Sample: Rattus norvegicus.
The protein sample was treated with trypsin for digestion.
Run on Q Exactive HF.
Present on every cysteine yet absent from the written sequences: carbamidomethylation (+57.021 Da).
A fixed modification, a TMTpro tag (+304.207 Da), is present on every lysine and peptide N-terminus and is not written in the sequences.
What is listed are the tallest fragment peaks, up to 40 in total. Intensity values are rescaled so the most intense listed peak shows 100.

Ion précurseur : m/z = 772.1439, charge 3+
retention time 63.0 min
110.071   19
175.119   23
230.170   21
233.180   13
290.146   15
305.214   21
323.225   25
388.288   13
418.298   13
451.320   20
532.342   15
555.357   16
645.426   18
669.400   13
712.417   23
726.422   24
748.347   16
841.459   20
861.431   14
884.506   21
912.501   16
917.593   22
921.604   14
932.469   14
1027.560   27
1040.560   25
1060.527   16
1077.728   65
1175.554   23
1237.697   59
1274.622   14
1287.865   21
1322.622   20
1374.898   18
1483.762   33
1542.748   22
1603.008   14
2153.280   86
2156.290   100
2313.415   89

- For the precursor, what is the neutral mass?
  First m/z − 1.00728, then × 3: 2313.410 Da.

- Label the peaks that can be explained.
  451.320 [y1 +K]; 712.417 [y4 +SSS]; 841.459 [y5 +E]; 1027.560 [y7 +SV]; 1237.697 [y9 +PI]; 532.342 [b2 +NL]; 645.426 [b3 +L]; 1077.728 [b4 +K]; 1287.865 [b6 +PI]; 1374.898 [b7 +S]; 1603.008 [b9 +VE]; 305.214 [intact tag]

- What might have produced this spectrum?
  NLLKPISVESSSK, probability 98%